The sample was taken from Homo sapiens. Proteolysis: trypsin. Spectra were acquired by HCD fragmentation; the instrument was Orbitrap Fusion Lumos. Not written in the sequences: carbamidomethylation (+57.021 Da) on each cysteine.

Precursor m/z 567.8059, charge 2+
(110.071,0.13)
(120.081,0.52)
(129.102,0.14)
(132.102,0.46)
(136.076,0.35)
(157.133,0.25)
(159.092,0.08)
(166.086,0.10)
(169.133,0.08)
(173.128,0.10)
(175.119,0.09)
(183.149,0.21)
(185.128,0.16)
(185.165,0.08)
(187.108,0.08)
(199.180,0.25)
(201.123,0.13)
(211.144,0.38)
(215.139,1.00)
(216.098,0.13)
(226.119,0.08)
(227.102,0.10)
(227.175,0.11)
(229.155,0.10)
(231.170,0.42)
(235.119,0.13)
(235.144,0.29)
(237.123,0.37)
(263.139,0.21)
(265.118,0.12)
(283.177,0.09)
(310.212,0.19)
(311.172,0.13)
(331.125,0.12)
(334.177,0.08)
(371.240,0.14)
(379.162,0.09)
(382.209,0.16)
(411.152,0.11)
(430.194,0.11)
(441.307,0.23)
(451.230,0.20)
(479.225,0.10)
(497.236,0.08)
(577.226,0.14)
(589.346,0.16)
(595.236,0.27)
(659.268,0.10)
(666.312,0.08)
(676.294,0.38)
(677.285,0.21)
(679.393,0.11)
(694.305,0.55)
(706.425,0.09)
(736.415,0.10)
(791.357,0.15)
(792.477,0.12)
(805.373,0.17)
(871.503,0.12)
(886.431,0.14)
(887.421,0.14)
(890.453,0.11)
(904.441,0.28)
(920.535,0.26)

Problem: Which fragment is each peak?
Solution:
* 132.102 = y1+
* 136.076 = Y immonium
* 231.170 = y2+
* 237.123 = a2+
* 265.118 = b2+
* 310.212 = int. VPL
* 331.125 = int. NTD
* 379.162 = b3+
* 430.194 = int. NTDV
* 441.307 = y4+
* 577.226 = b5-H2O+
* 595.236 = b5+
* 666.312 = a6+
* 676.294 = b6-H2O+
* 694.305 = b6+
* 791.357 = b7+
* 886.431 = b8-H2O+
* 887.421 = b8-NH3+
* 904.441 = b8+

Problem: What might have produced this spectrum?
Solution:
1. TYNTDVPLVL | firm

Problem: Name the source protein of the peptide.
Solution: UTP--glucose-1-phosphate uridylyltransferase (UGP2, Q16851), residues 152 to 161.

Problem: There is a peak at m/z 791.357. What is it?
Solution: The ion b7+ accounts for m/z 791.357: the first 7 residues (TYNTDVP), charge 1+.